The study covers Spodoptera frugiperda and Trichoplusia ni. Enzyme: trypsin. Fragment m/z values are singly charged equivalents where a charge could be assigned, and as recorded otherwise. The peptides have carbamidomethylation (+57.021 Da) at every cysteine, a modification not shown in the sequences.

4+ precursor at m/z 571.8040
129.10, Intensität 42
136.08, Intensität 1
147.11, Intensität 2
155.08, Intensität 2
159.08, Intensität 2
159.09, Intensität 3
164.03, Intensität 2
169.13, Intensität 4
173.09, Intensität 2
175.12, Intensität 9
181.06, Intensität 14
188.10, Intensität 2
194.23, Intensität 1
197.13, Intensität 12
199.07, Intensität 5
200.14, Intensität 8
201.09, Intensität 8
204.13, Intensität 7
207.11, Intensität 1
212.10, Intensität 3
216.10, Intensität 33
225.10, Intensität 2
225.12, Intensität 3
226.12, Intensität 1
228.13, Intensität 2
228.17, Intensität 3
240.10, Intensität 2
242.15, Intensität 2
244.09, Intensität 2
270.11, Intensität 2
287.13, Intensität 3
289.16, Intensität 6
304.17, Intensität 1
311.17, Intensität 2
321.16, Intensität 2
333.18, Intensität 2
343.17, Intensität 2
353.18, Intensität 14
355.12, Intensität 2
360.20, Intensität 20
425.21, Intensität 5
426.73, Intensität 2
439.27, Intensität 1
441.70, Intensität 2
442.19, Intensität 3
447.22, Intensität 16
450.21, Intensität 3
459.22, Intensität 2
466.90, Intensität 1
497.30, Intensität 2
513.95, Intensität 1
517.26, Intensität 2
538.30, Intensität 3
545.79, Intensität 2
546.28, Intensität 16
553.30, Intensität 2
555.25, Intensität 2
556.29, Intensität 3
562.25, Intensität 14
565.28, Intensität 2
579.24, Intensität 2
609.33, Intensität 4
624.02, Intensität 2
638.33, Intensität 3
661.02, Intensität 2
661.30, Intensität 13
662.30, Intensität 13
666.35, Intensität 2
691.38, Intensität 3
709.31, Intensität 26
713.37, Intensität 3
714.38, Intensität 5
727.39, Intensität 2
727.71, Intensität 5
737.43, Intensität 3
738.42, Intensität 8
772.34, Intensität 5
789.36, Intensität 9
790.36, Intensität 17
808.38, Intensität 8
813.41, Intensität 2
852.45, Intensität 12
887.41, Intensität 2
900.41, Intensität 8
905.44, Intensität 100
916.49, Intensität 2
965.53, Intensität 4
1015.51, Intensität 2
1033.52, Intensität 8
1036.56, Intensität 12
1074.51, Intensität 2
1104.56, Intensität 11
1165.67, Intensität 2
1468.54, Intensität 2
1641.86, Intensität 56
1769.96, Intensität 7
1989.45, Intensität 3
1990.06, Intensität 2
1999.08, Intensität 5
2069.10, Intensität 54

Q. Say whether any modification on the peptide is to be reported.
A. Yes, it carries deamidation on N17.

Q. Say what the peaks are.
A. 129.10 y1-H2O, 147.11 y1, 169.13 internal PV-CO, 173.09 internal AE-CO, 188.10 a2, 197.13 internal PV, 199.07 b2-NH3, 200.14 internal AK, 201.09 internal AE, 204.13 y2, 212.10 internal PN, 216.10 b2, 228.13 internal NI, 228.17 internal VK, 244.09 internal NE, 270.11 b3-NH3, 287.13 b3, 311.17 internal PNV, 333.18 y3, 425.21 internal PNVN, 447.22 y4, 459.22 internal PVFN(deam), 517.26 y9 2+, 538.30 internal PNVNI, 562.25 y5, 609.33 y11 2+, 666.35 y12 2+, 709.31 y6, 713.37 b20 3+, 790.36 y7-H2O, 808.38 y7, 887.41 y8-H2O, 905.44 y8, 1015.51 y9-H2O, 1033.52 y9, 1104.56 y10, 1641.86 y15, 1769.96 y16, 2069.10 y19

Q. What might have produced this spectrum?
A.
#1 SQAEVKPNVNIAKPVFN(deam)NEGK: fairly confident, 95%

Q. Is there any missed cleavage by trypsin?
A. It has none.

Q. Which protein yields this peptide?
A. Surfeit locus protein 6 homolog (LOC113492577, A0A7E5VC54, Trichoplusia ni), residues 128 to 148.